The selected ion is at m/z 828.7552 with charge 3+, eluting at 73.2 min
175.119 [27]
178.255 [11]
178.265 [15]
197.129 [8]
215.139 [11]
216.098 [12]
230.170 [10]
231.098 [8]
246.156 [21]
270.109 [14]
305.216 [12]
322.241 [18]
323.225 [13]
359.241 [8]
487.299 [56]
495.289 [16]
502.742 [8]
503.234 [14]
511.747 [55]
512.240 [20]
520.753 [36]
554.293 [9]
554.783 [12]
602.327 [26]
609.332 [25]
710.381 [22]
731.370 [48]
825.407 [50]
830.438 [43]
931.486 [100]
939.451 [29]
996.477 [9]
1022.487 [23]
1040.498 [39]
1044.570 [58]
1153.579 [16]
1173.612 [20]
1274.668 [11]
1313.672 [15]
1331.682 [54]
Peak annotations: 175.119 (y1 +R), 246.156 (y2 +A), 359.241 (y3 +L), 487.299 (y4 +Q), 602.327 (y5 +D), 731.370 (y6 +E), 830.438 (y7 +V), 931.486 (y8 +T), 1044.570 (y9 +I), 1173.612 (y10 +E), 1274.668 (y11 +T), 1331.682 (y12 +G), 495.289 (b1 +(tmtpro)-W(kyn)), 609.332 (b2 +N), 710.381 (b3 +T), 825.407 (b4 +D), 939.451 (b5 +N), 1040.498 (b6 +T), 1153.579 (b7 +L), 1313.672 (y12-18), 1022.487 (b6-18), 197.129 (internal TL-18), 215.139 (internal TL), 216.098 (internal NT), 231.098 (internal TE), 305.216 (intact tag)
Proposed peptides: {"(tmtpro)-W(kyn)NTDNTLGTEITVEDQLAR": "fairly high, 90%"}
Mods: a TMTpro tag on the N-terminus and oxidation to kynurenine on W1
Chemical formula: C99[13C]7H171N27[15N]2O39
Precursor error: -1.1 ppm
Matched intensity: 76%
Bonds covered: 18 of 18
Source protein: Non-selective voltage-gated ion channel VDAC1 (Vdac1, Q60932)
Residues: 88-106
Taxon: Mus musculus
Residues whose order the peaks leave open: none

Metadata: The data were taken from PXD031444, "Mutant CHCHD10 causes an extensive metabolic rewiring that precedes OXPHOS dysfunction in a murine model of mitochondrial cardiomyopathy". This sample is of Mus musculus origin. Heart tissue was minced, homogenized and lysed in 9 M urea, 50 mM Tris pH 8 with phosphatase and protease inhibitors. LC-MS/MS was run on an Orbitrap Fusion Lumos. Recorded for this sample: material: heart. The proteins were cleaved with trypsin. The fragmentation method was HCD, and the measurements were made on Orbitrap Fusion Lumos.